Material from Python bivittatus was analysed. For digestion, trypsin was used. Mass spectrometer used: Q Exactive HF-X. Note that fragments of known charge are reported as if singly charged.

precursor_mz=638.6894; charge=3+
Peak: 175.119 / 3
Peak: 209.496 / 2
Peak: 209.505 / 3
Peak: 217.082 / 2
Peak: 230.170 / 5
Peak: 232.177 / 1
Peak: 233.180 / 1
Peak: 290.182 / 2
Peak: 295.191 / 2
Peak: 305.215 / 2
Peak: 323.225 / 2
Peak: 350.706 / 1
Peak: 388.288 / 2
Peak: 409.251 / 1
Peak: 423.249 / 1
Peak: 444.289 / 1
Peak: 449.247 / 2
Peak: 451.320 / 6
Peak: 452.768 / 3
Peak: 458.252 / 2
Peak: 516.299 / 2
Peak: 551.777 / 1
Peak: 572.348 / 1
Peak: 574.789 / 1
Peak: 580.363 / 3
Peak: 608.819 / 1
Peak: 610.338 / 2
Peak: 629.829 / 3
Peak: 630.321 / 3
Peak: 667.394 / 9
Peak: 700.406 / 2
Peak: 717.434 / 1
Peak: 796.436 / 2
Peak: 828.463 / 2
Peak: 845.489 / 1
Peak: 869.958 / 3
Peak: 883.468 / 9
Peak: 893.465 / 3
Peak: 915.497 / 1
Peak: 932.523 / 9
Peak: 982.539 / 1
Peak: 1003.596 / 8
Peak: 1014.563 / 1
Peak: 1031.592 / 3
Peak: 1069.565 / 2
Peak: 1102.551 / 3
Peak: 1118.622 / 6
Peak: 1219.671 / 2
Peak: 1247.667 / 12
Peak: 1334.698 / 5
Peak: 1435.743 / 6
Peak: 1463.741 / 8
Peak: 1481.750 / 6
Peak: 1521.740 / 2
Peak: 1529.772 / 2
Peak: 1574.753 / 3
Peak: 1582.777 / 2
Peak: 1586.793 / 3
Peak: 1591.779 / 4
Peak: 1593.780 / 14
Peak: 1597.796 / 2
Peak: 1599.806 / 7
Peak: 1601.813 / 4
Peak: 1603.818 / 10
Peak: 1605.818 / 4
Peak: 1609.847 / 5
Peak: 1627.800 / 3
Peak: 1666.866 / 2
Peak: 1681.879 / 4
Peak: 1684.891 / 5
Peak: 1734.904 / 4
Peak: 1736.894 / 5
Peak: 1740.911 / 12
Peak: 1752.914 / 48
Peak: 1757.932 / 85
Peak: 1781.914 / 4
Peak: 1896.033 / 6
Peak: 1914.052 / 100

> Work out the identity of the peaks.
- 451.320: y1
- 580.363: y2
- 667.394: y3
- 796.436: y4
- 883.468: y5
- 982.539: y6
- 1069.565: y7
- 295.191: b2²⁺
- 717.434: b3
- 845.489: b4
- 423.249: b4²⁺
- 932.523: b5
- 1031.592: b6
- 516.299: b6²⁺
- 1118.622: b7
- 1247.667: b8
- 1334.698: b9
- 1463.741: b10
- 1435.743: y10-H2O
- 572.348: b2-NH3
- 700.406: b3-NH3
- 350.706: b3-NH3²⁺
- 828.463: b4-NH3
- 915.497: b5-NH3
- 458.252: b5-NH3²⁺
- 1014.563: b6-NH3
- 1003.596: a6
- 1219.671: a8
- 1914.052: p
- 305.215: whole tag

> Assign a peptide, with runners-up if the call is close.
- [TMTpro]-RQQQSVSESEK[TMTpro] (confidence 0.99)

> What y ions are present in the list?
y1, y2, y3, y4, y5, y6 and y7.

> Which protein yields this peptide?
Apoptosis-stimulating of p53 protein 1 isoform X1 (PPP1R13B, A0A9F2KUC1), residues 200 to 210.